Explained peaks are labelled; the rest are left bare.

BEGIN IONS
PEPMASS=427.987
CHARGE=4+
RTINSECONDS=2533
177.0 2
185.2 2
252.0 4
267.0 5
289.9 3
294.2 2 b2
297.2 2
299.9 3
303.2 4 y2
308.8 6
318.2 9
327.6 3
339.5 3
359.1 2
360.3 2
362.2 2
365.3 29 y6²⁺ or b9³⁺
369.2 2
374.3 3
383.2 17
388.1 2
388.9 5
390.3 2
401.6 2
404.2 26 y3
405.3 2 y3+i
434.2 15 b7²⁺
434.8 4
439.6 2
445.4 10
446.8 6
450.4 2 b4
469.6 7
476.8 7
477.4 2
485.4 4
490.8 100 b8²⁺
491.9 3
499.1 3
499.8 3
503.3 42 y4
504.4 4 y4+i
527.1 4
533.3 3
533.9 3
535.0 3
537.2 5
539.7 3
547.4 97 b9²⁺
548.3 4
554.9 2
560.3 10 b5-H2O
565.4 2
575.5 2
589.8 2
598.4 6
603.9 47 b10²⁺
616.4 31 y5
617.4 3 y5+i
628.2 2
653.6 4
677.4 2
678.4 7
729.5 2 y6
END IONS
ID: RHGVQEC[+57.0215]ILLVTQR
Match confidence: confident
Modifications: carbamidomethylation on C7; Molecular formula: C72H125N25O21S; Matched intensity: 69%; Bonds covered: 8 of 13; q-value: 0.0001

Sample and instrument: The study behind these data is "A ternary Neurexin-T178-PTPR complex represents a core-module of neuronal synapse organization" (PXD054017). The study's record names Mus musculus and Rattus norvegicus. Sample details: material: brain membrane fraction; genotype: NRX3 knockout; treatment: affinity purification with anti-NRX3; method: Orbitrap Elite, CID top10. Digestion enzyme: trypsin. The peptide ions were fragmented by CID. MS2 resolution: low (0.5 m/z tolerance).